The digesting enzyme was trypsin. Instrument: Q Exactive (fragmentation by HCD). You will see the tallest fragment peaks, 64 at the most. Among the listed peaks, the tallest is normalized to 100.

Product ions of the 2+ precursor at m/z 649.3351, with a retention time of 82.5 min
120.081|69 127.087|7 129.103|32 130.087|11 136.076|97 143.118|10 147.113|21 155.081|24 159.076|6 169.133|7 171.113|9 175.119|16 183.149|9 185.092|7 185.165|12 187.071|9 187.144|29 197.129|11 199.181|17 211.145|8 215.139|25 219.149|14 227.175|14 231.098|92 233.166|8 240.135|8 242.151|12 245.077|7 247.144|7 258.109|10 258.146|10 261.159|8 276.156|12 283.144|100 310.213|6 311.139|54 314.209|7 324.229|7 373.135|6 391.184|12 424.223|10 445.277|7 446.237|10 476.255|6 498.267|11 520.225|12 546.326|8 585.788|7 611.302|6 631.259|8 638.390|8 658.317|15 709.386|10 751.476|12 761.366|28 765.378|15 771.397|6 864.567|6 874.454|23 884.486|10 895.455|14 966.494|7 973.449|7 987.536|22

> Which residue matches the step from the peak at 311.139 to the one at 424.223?
The peaks are 113.084 apart, matching leucine or isoleucine (L/I) with residue mass 113.084.

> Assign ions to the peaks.
120.08 = imm(F) | 129.10 = y1-H2O | 130.09 = y1-NH3 | 136.08 = imm(Y) | 147.11 = y1 | 199.18 = internal II-CO | 227.18 = internal II | 233.17 = internal FI-CO | 242.15 = internal LQ | 245.08 = internal ED | 258.11 = internal QE | 258.15 = y2-H2O | 261.16 = internal FI | 276.16 = y2 | 283.14 = a2 | 311.14 = b2 | 373.14 = internal QED | 391.18 = y3 | 424.22 = b3 | 520.23 = y4 | 631.26 = y5-NH3 | 761.37 = y6 | 874.45 = y7 | 987.54 = y8

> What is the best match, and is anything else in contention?
1. YFIILQEDEK (high, 99%)

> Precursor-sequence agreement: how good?
Calc. m/z 649.3374, error -3.5 ppm.

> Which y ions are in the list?
y1, y2, y3, y4, y6, y7 and y8.

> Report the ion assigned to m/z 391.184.
The peak at m/z 391.184 comes from y3, that is, the last 3 residues (DEK), charge 1+.